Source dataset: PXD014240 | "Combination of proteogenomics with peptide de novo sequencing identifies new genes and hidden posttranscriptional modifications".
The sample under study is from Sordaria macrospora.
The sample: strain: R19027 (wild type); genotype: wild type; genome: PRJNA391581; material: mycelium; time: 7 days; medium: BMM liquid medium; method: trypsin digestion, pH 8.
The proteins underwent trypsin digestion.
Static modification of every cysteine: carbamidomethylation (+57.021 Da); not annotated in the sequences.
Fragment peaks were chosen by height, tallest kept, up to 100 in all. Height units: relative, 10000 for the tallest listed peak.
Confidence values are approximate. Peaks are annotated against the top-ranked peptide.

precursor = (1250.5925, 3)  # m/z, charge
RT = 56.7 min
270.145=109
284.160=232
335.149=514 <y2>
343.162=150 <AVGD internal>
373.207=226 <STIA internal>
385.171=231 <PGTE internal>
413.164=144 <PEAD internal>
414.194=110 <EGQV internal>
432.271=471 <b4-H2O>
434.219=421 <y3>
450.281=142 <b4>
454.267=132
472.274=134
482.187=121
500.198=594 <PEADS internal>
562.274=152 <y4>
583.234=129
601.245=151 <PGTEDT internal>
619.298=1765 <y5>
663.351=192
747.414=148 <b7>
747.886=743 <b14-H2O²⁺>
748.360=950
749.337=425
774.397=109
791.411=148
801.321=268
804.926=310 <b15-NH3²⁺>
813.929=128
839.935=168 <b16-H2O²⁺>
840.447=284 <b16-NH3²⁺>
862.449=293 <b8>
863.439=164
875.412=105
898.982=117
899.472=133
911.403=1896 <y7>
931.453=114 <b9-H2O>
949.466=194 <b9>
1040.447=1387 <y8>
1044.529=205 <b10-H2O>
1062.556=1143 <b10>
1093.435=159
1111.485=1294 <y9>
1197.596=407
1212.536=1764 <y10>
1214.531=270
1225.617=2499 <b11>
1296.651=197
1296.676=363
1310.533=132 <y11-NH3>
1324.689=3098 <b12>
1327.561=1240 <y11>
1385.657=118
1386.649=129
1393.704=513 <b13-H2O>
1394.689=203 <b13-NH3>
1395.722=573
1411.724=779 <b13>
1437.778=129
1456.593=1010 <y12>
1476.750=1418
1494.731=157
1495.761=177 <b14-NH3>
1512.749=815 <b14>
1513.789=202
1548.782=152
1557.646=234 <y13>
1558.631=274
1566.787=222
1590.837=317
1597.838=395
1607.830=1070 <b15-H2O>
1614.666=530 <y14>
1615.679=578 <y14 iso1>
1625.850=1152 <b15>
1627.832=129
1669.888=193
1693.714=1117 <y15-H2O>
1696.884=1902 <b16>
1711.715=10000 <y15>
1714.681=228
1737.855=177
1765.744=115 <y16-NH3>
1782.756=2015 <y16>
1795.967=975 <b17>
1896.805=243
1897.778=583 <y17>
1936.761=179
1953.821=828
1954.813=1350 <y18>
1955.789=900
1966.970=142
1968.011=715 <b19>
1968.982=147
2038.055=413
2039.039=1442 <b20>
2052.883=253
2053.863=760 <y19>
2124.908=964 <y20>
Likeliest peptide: AIKHPEADSLYVSTIAVGDAPGTEDTAEYEGQVCR
Match probability: 99%
Modified residues: only the fixed ones
Cleavages seen: 27 of 34
Protein: tRNA-binding domain-containing protein (SMACR_01042, A0A8S8ZTN3)
Protein positions: 232-266
Neutral mass: 3748.756 Da